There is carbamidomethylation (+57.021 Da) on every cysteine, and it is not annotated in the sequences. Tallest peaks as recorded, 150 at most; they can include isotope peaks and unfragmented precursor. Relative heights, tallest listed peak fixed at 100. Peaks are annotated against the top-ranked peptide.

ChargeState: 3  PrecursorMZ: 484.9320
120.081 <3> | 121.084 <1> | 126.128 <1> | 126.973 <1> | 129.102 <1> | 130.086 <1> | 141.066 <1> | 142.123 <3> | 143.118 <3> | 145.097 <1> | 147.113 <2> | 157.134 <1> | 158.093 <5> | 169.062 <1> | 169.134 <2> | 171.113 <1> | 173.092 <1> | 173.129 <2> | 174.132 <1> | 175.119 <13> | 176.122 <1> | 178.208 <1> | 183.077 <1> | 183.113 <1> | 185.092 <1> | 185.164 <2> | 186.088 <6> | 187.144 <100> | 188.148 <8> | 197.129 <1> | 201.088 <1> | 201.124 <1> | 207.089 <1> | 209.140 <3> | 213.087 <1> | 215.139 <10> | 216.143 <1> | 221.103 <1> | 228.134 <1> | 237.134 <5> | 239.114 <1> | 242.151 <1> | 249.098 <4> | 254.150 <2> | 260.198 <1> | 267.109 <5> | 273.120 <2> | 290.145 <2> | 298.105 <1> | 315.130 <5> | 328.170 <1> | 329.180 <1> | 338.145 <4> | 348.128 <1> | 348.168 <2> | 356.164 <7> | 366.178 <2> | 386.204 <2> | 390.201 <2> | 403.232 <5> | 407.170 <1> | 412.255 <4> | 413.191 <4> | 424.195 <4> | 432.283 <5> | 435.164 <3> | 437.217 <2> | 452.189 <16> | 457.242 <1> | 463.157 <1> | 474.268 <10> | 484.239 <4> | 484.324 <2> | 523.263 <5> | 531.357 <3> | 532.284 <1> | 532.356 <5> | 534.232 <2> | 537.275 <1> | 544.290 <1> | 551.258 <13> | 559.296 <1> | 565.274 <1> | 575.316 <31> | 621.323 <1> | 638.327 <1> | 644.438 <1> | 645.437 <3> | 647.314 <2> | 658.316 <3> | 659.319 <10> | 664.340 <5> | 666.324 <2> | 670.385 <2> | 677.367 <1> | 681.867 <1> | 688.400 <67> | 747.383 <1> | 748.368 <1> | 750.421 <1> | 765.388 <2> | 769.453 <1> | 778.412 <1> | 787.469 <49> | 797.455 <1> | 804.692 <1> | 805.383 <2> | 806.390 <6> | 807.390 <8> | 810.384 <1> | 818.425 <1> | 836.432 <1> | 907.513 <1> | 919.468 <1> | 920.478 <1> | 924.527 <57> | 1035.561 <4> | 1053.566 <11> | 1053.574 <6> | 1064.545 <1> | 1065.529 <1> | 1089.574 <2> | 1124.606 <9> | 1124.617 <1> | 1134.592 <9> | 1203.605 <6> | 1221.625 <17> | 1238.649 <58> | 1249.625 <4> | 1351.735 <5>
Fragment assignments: y1+ 175.119; y2+ 290.145; y3+ 403.232; y4+ 474.268; y5+ 575.316; y6+ 688.400; y7+ 787.469; y8+ 924.527; y9+ 1053.566; y10+ 1124.606; y11+ 1238.649; y12+ 1351.735; b2+ 215.139; b3+ 329.180; b6+ 666.324; b7+ 765.388; y1-NH3+ 158.093; y2-NH3+ 273.120; y3-NH3+ 386.204; y4-NH3+ 457.242; y6-H2O+ 670.385; y7-H2O+ 769.453; y9-H2O+ 1035.561; y11-NH3+ 1221.625; b2-H2O+ 197.129; b7-H2O+ 747.383; b7-NH3+ 748.368; a2+ 187.144; a6+ 638.327; internal TA-CO 145.097; internal TA 173.092; internal AE-H2O 183.077; internal NA 186.088; internal AE 201.088; internal HV-CO 209.140; internal IN 228.134; internal HV 237.134; internal EH-CO 239.114; internal EH-H2O 249.098; internal EH 267.109; internal NAE 315.130; internal AEH 338.145; internal EHV-H2O 348.168; internal EHV 366.178; internal AEHV 437.217; internal NAEH 452.189; y1+ isotope 176.122; a2+ isotope 188.148; b2+ isotope 216.143
Peptide call: TINAEHVLTALDR [confident, 99%]
Mods: none | Monoisotopic mass: 1451.7732 Da | Precursor error: +0.6 ppm | Share of listed intensity explained: 75% | Measured neutral mass: 1451.774 Da | Order not shown by the fragments: none

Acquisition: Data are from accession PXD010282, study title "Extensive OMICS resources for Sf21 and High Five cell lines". The study's record names Spodoptera frugiperda and Trichoplusia ni. Sample details: strain: High Five; material: cells; extract: tryptic peptides, high pH reversed-phase prefractionated; method: MaxQuant Andromeda peak list, HCD FTMS. Digestion of the proteins employed trypsin. Fragments with a clear isotope pattern were recalculated as singly charged ions.